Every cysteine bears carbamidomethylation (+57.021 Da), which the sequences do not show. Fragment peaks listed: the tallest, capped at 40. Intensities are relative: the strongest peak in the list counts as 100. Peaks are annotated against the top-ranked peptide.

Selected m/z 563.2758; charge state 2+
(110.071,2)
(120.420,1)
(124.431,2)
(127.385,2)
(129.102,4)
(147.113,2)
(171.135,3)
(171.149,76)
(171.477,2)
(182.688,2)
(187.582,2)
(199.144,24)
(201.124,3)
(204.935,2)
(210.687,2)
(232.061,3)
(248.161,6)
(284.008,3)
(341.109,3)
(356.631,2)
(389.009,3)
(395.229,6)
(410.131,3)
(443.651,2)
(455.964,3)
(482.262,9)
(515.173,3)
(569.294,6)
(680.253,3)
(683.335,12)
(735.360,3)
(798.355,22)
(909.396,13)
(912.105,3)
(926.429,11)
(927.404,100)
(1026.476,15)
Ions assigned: 147.11 -> y1 +K, 248.16 -> y2 +T, 395.23 -> y3 +F, 482.26 -> y4 +S, 569.29 -> y5 +S, 683.34 -> y6 +N, 798.36 -> y7 +N[Deamidated], 927.40 -> y8 +E, 1026.48 -> y9 +V, 199.14 -> b2 +VV, 129.10 -> y1-H2O, 909.40 -> y8-H2O, 171.15 -> a2
Matches:
1. VVEN[Deamidated]NSSFTK (firm)
Molecular formula: C48H76N12O19 | Calculated monoisotopic mass: 1124.5350 Da | Intensity explained: 81% | Bond coverage: 9 of 9

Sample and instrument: Sample origin: Homo sapiens. Digestion: trypsin. The fragmentation method was HCD.